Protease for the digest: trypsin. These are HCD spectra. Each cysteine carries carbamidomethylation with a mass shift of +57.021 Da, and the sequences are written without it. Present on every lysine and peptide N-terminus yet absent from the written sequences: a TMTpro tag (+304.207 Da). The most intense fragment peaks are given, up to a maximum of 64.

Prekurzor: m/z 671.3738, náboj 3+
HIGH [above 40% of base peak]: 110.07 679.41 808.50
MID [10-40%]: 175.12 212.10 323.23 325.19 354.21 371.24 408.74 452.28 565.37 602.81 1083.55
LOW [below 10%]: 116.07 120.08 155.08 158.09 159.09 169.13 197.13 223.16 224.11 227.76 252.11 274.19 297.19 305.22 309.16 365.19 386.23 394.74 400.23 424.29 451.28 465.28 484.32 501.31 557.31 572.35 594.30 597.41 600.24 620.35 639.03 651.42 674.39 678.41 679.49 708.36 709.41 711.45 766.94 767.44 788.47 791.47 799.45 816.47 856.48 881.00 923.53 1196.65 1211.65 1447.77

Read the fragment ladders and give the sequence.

The precursor ion at m/z 671.3738 carries charge 3+, so its neutral mass is 2011.100 Da.

y ladder, starting at 19.018 for water plus a proton, read from the C-terminus:
y1 175.12: +156.10 = R
y2 274.19: +99.07 = V
y3 371.24: +97.05 = P
y4 484.32: +113.08 = L/I
y5 597.41: +113.09 = L/I
y6 711.45: +114.04 = N
y7 808.50: +97.05 = P
y8 923.53: +115.03 = D
y9 1083.55: +160.02 = C(+57.02)
y10 1196.65: +113.10 = L/I
From the final y ion to the full peptide (MH+): 815.46 = an unresolved gap

The b ladder begins at 1.007 (a proton) and is read from the N-terminus:
b1 452.28: +451.27 = F with the terminal +304.21
b2 565.37: +113.09 = L/I
b3 679.41: +114.04 = N
b4 816.47: +137.06 = H

With a calculated mass of 2011.100 Da, FINHLCDPNIIPVR is the matched peptide. Caveat: nothing in these steps tells L from I.

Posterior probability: 99%
Assignments:
- imm(H), 110.07
- y7, 808.50
- b3, 679.41
- b4^2, 408.74
- y9, 1083.55
- y3, 371.24
- b2, 565.37
- y1, 175.12
- b1, 452.28
- b7^2, 602.81
- int(PNI), 325.19
- y3-NH3, 354.21
- int(PN), 212.10
- b4, 816.47
- b9^2, 708.36
- y10, 1196.65
- y4, 484.32
- y8, 923.53
- a1, 424.29
- int(PV), 197.13
- a3, 651.42
- y6, 711.45
- b4-NH3, 799.45
- a4, 788.47
- int(NH), 252.11
- cleaved tag, 305.22
- b5^2, 465.28
- y5, 597.41
- int(PV-CO), 169.13
- y7-NH3, 791.47
- b7-NH3^2, 594.30
- y1-NH3, 158.09
- b4-NH3^2, 400.23
- int(INH), 365.19
- int(NH-CO), 224.11
- y2, 274.19
- imm(F), 120.08